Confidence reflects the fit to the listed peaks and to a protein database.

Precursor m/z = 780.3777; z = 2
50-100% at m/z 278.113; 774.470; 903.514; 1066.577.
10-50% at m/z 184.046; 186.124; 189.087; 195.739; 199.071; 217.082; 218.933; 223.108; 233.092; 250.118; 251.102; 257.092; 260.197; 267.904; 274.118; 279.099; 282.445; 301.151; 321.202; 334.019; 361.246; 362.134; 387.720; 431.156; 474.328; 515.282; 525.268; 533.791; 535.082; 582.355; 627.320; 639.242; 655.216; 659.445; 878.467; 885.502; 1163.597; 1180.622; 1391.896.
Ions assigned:
y8 903.514
y9 1066.577
internal YN 278.113
y7 774.470
y6 659.445
y10 1180.622
y4 474.328
y8-H2O 885.502
internal YN-CO 250.118
y3 361.246
b2-H2O 199.071
internal SY-CO 223.108
y2 260.197
b3-H2O 362.134
b2 217.082
internal SY-H2O 233.092
a2 189.087
y10-NH3 1163.597
internal DGK 301.151
internal GK 186.124
y9++ 533.791
b5-H2O 639.242
internal SY 251.102
Assignment: ESYNYEDGKLTIK (prob. 90%)
Chemical formula: C69H106N16O25 | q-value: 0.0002 | From protein: Trigger factor (tig, Q8KB57) | Protein positions: 93-105 | Observed mass: 1558.741 Da | Termini: one end was not made by the enzyme

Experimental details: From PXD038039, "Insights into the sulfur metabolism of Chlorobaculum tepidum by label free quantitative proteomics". Sample from Chlorobaculum tepidum TLS. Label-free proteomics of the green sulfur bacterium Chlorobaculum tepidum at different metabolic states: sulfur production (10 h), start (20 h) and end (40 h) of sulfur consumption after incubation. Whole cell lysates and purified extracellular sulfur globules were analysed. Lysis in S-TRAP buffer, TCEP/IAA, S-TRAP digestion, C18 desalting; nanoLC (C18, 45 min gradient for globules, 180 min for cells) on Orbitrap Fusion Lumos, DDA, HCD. Experimental condition: material: whole cell lysate; time: 20 hours post incubation. Enzyme used for proteolysis: trypsin. Precursors were fragmented using HCD.